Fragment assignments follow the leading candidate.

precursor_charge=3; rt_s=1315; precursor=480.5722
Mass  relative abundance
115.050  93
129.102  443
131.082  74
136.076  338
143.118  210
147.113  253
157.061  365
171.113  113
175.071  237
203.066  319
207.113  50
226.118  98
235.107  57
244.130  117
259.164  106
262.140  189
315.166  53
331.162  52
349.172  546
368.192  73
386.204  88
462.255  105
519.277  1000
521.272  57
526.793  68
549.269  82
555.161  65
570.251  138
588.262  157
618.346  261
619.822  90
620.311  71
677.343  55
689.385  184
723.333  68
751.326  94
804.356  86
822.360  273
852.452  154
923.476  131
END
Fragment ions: 129.102 -> y1-H2O, 136.076 -> imm(Y), 143.118 -> internal AV-CO, 147.113 -> y1, 171.113 -> internal AV, 175.071 -> a2, 203.066 -> b2, 207.113 -> internal AY-CO, 235.107 -> internal AY, 244.130 -> y2-H2O, 262.140 -> y2, 315.166 -> internal ADK, 331.162 -> y3-H2O, 349.172 -> y3, 386.204 -> internal ADKA, 462.255 -> y4, 519.277 -> y5, 570.251 -> b6-H2O, 588.262 -> b6, 618.346 -> y6, 689.385 -> y7, 723.333 -> a7, 751.326 -> b7, 804.356 -> b8-H2O, 822.360 -> b8, 852.452 -> y8, 923.476 -> y9
Putative IDs:
1. SDADKAYAVGISDK [0.99]
Chemical formula: C61H98N16O24; Theoretical neutral mass: 1438.6940 Da; Matched intensity: 81%; Backbone bonds with an ion: 10 of 13; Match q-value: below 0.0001; Organism: Sordaria macrospora; Order taken from the database: S1-D2, A3-K5

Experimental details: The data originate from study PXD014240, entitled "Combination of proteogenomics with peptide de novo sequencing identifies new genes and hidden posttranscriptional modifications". Taxonomy: Sordaria macrospora. Sample conditions: strain: R19027 (wild type); genotype: wild type; genome: PRJNA391581; material: mycelium; time: 7 days; medium: BMM liquid medium; method: trypsin digestion, pH 8. Enzymatic digestion was performed using trypsin.